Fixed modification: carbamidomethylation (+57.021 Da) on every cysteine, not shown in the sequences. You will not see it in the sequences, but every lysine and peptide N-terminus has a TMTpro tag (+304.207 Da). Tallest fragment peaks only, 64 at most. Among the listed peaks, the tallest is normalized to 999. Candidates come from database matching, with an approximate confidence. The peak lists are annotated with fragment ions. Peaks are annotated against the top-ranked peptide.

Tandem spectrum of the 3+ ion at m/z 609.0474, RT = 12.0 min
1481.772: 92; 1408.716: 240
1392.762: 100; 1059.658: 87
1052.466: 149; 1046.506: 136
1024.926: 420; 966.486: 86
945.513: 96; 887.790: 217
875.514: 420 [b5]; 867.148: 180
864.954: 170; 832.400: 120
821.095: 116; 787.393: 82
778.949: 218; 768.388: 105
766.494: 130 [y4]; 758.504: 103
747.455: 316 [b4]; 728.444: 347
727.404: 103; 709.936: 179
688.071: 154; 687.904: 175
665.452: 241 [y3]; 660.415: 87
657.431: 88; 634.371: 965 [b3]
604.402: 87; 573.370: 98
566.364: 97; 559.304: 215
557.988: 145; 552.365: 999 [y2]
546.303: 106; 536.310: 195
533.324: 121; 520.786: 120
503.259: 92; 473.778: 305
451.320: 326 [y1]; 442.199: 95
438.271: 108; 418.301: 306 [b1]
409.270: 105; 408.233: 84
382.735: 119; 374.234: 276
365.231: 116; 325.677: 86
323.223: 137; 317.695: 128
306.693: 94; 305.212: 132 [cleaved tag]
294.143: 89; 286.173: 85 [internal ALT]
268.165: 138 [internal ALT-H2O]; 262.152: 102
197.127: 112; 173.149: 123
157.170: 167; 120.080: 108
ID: LSEIQALTLTK
Confidence: high
Modifications: only the fixed ones
Molecular formula: C70[13C]14H147N15[15N]4O24
Theoretical neutral mass: 1824.1217 Da
Error: -0.8 ppm
Bonds covered: 8 of 10
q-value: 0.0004
Protein: Protein arginine methyltransferase NDUFAF7, mitochondrial (NDUFAF7, Q7L592)
Protein positions: 161-171

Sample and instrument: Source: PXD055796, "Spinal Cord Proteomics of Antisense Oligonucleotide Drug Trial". This one is from Homo sapiens. The sample: run type: fraction series; material: spinal cord tissue; extract: high-pH reversed-phase peptide fraction; fraction: 23. Digested with trypsin. Mass spectrometer: Orbitrap Astral. Fragmentation method: HCD.